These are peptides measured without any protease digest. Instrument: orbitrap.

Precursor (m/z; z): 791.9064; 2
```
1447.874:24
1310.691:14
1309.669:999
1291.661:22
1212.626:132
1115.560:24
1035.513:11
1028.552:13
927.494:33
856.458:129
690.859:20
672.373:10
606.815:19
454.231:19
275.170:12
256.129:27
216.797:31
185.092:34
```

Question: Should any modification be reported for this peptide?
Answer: Nope.

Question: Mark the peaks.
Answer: {"185.09": "b2-H2O", "256.13": "b3-H2O", "275.17": "y2", "454.23": "internal-PPSTA", "606.82": "y13++", "672.37": "y7", "690.86": "y15++", "856.46": "y9", "927.49": "y10", "1028.55": "y11", "1115.56": "y12", "1212.63": "y13", "1291.66": "y14-H2O", "1309.67": "y14"}

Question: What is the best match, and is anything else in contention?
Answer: TTAPPSTAPSGPGSVQK, confident

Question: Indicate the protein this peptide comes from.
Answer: Transcription initiation factor TFIID subunit 6 (TAF6, P49848), residues 589 to 605.